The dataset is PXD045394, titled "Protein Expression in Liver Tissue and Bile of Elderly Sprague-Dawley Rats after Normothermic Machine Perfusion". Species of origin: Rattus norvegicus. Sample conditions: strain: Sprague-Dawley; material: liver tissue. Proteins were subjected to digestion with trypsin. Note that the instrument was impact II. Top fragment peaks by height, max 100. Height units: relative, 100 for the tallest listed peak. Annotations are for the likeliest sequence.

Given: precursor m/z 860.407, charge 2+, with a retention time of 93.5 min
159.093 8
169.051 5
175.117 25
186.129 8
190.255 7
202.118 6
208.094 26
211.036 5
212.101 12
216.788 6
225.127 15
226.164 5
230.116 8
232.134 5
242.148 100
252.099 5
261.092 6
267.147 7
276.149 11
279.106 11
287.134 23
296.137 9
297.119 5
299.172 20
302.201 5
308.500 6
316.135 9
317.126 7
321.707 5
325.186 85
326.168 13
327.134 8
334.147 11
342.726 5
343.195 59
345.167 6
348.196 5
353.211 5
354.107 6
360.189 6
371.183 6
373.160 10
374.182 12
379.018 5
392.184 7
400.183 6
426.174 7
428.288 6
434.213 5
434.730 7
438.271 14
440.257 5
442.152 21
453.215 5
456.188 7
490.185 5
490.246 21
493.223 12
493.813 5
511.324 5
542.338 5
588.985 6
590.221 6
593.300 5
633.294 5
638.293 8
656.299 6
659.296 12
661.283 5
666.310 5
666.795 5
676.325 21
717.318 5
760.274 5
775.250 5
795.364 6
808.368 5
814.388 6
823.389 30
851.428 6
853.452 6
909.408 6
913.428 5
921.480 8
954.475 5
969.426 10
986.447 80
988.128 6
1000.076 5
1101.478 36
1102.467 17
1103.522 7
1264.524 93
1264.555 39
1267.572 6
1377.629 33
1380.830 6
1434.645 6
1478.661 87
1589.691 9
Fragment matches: y_1+ 175.117, y_3+ 490.246, y_4+ 676.325, y_5+ 823.389, y_6+ 986.447, y_7+ 1101.478, y_8+ 1264.555, y_9+ 1377.629, y_10+ 1478.661, b_2+ 242.148, b_3+ 343.195, y_2-NH3+ 287.134, y_4-NH3+ 659.296, y_6-NH3+ 969.426, y_11-NH3+ 1589.691, y_11-NH3++ 795.364, b_2-NH3+ 225.127, b_3-H2O+ 325.186, b_3-NH3+ 326.168, b_4-H2O+ 438.271, LYD internal 392.184, immonium W 159.093
Best candidate: LQTLYDYFWWER
Certainty: 99%
Other possibilities: n/a
PTMs: none
Cleavages seen: 9 of 11
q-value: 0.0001
Protein match: Ceramide synthase 2 (Cers2, Q3T1K1)
Protein positions: 2-13
Observed mass: 1718.799 Da
Order taken from the database: L1-Q2, W10-E11